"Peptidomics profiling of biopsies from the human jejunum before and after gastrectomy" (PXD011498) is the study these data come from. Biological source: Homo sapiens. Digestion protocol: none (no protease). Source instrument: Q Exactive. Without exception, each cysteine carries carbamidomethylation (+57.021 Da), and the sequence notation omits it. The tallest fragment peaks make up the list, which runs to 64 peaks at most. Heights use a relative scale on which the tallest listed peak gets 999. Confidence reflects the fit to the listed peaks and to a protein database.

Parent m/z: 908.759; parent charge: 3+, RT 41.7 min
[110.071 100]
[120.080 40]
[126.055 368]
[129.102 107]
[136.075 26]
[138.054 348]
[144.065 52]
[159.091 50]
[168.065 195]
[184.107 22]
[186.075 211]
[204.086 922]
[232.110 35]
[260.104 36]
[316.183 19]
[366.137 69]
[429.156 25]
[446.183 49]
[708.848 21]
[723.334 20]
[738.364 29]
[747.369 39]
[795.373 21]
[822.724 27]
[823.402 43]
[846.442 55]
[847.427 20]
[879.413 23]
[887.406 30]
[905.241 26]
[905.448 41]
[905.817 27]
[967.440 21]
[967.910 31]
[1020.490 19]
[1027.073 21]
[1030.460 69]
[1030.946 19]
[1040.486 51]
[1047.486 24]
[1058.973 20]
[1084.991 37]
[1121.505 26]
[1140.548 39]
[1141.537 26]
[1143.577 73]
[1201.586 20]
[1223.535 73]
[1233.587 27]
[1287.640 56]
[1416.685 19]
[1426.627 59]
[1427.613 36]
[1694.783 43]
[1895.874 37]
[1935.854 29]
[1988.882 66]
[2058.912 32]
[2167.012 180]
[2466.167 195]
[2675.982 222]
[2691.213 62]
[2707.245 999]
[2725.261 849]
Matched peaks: 747.369 (y5), 846.442 (y6), 1287.640 (y11), 1416.685 (y12), 708.848 (y12^2), 1694.783 (y14), 1040.486 (y17^2), 2167.012 (y18), 1140.548 (y19^2), 2466.167 (y20), 1233.587 (y20^2), 822.724 (y20^3), 1030.460 (b8), 967.440 (y16-H2O^2), 110.071 (imm H), 120.080 (imm F), 136.075 (imm Y), 159.091 (imm W)
ID: [Gln->pyro-Glu]-QM[Oxidation]WISKQEYDESGPSIVHRKCF
ID confidence: 90%
Elemental formula: C120H178N32O37S2
Bond coverage: 9 of 21
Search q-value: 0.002
Residues whose order the peaks leave open: Q1-M2, K6-E8, Y9-D10, S12-I16, H18-F22